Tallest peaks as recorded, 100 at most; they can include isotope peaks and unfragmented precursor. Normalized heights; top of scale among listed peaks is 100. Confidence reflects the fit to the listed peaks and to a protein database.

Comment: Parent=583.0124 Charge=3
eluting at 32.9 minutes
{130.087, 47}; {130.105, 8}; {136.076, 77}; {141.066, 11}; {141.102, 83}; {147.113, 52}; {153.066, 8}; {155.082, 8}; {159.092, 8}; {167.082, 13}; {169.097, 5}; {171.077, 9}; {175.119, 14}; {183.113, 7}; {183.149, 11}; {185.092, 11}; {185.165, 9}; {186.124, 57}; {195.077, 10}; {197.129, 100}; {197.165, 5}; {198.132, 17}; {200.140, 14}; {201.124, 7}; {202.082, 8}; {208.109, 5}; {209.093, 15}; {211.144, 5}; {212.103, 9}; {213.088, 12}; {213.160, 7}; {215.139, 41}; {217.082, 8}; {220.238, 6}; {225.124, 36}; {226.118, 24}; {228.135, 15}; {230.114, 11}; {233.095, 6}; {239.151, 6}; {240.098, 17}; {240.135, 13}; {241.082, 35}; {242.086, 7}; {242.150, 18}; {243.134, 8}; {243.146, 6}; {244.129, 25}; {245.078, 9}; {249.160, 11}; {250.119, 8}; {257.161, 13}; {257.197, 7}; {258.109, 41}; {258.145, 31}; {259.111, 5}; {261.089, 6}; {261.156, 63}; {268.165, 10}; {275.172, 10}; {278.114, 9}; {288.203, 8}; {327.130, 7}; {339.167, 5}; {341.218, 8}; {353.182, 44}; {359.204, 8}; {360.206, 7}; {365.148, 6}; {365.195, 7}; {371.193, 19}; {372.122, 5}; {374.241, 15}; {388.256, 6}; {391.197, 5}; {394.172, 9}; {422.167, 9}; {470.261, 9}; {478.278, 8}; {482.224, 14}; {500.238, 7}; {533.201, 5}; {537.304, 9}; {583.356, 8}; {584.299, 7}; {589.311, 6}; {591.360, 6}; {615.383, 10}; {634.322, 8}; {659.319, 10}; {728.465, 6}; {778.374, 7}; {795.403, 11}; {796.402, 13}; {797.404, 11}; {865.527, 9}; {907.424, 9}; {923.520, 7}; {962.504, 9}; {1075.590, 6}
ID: (+57.02)-KVIEQVQHINLLQK (80%); else K(+57.02)VIEQVQHINLLQK (10%)
From protein: Fibrinogen alpha chain (FGA, A0A3Q2HTG2)
Measured neutral mass: 1746.015 Da
Assigned peaks for the leading candidate: y1-NH3 = 130.087, y1 = 147.113, b1 = 186.124, y2-H2O = 257.161, a2 = 257.197, y2-NH3 = 258.145, b2-NH3 = 268.165, y2 = 275.172, y3 = 388.256, y5 = 615.383, y6 = 728.465, y7 = 865.527

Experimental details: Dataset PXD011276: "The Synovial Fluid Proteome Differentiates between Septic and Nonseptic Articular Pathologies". The origin of the sample is Equus caballus. The sample: material: synovial fluid; health: osteoarthritis; extract: ProteoMiner low-abundance protein enrichment, on-bead tryptic digest. enzyme=trypsin. Instrument of acquisition: Q Exactive.